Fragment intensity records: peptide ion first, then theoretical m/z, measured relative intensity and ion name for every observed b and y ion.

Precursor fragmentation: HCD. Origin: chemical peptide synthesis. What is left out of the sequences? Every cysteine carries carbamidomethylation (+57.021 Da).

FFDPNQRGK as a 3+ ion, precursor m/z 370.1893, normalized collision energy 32
* 147.113 -> 3 [y1];
* 204.134 -> 2 [y2];
* 295.144 -> 3 [b2];
* 301.672 -> 4 [y5++];
* 350.198 -> 100 [y6++];
* 360.235 -> 4 [y3];
* 407.712 -> 7 [y7++];
* 410.171 -> 2 [b3];
* 481.246 -> 2 [y8++];
* 488.294 -> 19 [y4];
* 602.337 -> 48 [y5];
* 699.390 -> 41 [y6];
* 814.417 -> 2 [y7]

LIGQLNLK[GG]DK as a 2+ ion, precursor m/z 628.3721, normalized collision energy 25
* 147.113 -> 5 [y1];
* 227.175 -> 59 [b2];
* 262.140 -> 8 [y2];
* 284.197 -> 4 [b3];
* 412.255 -> 9 [b4];
* 486.777 -> 2 [y7++];
* 504.278 -> 8 [y3];
* 515.288 -> 28 [y8++];
* 525.340 -> 5 [b5];
* 617.362 -> 9 [y4];
* 731.405 -> 25 [y5];
* 844.489 -> 28 [y6];
* 972.547 -> 5 [y7];
* 994.604 -> 5 [b8];
* 1029.569 -> 100 [y8];
* 1109.631 -> 2 [b9];
* 1142.653 -> 3 [y9]

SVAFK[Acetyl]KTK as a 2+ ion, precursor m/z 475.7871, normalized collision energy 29
* 147.113 -> 4 [y1];
* 187.108 -> 41 [b2];
* 248.160 -> 5 [y2];
* 258.145 -> 11 [b3];
* 347.218 -> 6 [y5++];
* 376.255 -> 8 [y3];
* 382.737 -> 50 [y6++];
* 432.271 -> 9 [y7++];
* 546.361 -> 17 [y4];
* 575.319 -> 1 [b5];
* 693.429 -> 26 [y5];
* 764.466 -> 100 [y6];
* 804.461 -> 2 [b7]

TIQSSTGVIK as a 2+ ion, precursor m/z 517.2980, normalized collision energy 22
* 147.113 -> 6 [y1];
* 215.139 -> 60 [b2];
* 260.197 -> 4 [y2];
* 343.198 -> 14 [b3];
* 410.232 -> 41 [y8++];
* 416.287 -> 4 [y4];
* 430.230 -> 3 [b4];
* 466.774 -> 6 [y9++];
* 604.366 -> 9 [y6];
* 691.398 -> 30 [y7];
* 774.399 -> 1 [b8];
* 819.457 -> 100 [y8];
* 887.483 -> 1 [b9]

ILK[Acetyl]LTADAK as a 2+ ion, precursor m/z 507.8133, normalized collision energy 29
* 147.113 -> 100 [y1];
* 218.150 -> 30 [y2];
* 227.175 -> 26 [b2];
* 394.729 -> 20 [y7++];
* 397.281 -> 39 [b3];
* 451.271 -> 36 [y8++];
* 505.262 -> 40 [y5];
* 618.346 -> 62 [y6];
* 788.451 -> 100 [y7];
* 868.514 -> 17 [b8];
* 901.535 -> 20 [y8]

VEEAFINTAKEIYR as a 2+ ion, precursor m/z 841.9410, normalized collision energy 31
* 175.119 -> 28 [y1];
* 229.118 -> 49 [b2];
* 338.182 -> 9 [y2];
* 358.161 -> 36 [b3];
* 429.198 -> 31 [b4];
* 451.266 -> 8 [y3];
* 497.769 -> 8 [y8++];
* 554.311 -> 10 [y9++];
* 576.266 -> 20 [b5];
* 580.309 -> 17 [y4];
* 627.846 -> 30 [y10++];
* 663.364 -> 29 [y11++];
* 689.350 -> 8 [b6];
* 708.404 -> 17 [y5];
* 727.886 -> 37 [y12++];
* 779.441 -> 18 [y6];
* 792.407 -> 27 [y13++];
* 880.489 -> 28 [y7];
* 994.532 -> 100 [y8];
* 1107.616 -> 60 [y9];
* 1254.684 -> 41 [y10];
* 1325.721 -> 17 [y11];
* 1454.764 -> 15 [y12]

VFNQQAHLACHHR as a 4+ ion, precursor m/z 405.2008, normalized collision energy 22
* 175.119 -> 4 [y1];
* 247.144 -> 12 [b2];
* 312.178 -> 3 [y2];
* 334.500 -> 2 [y8+++];
* 397.198 -> 5 [y6++];
* 419.872 -> 7 [y10+++];
* 449.237 -> 2 [y3];
* 457.886 -> 91 [y11+++];
* 465.727 -> 9 [y7++];
* 501.246 -> 48 [y8++];
* 506.909 -> 100 [y12+++];
* 565.275 -> 24 [y9++];
* 609.267 -> 4 [y4];
* 629.305 -> 21 [y10++];
* 680.305 -> 4 [y5];
* 686.326 -> 19 [y11++];
* 793.389 -> 3 [y6]

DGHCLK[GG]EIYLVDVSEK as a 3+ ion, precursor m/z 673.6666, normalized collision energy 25
* 147.113 -> 8 [y1];
* 276.155 -> 3 [y2];
* 310.115 -> 8 [b3];
* 363.187 -> 14 [y3];
* 395.221 -> 2 [y7++];
* 413.187 -> 15 [b6++];
* 462.256 -> 17 [y4];
* 470.145 -> 9 [b4];
* 476.753 -> 10 [y8++];
* 477.709 -> 33 [b7++];
* 533.295 -> 3 [y9++];
* 534.251 -> 49 [b8++];
* 577.283 -> 42 [y5];
* 583.229 -> 23 [b5];
* 615.782 -> 38 [b9++];
* 672.324 -> 21 [b10++];
* 676.351 -> 92 [y6];
* 718.885 -> 4 [y11++];
* 721.858 -> 5 [b11++];
* 779.372 -> 3 [b12++];
* 789.435 -> 80 [y7];
* 825.367 -> 13 [b6];
* 828.906 -> 2 [b13++];
* 855.443 -> 2 [y13++];
* 952.499 -> 100 [y8];
* 954.410 -> 25 [b7];
* 1065.583 -> 15 [y9];
* 1067.494 -> 15 [b8];
* 1194.625 -> 8 [y10];
* 1230.557 -> 3 [b9]

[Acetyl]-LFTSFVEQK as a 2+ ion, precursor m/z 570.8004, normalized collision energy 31
* 147.113 -> 10 [y1];
* 275.171 -> 20 [y2];
* 303.170 -> 36 [b2];
* 404.218 -> 33 [b3];
* 419.719 -> 3 [y7++];
* 491.250 -> 2 [b4];
* 493.253 -> 11 [y8++];
* 503.282 -> 26 [y4];
* 638.318 -> 1 [b5];
* 650.351 -> 37 [y5];
* 737.383 -> 100 [y6];
* 838.430 -> 85 [y7];
* 985.499 -> 26 [y8]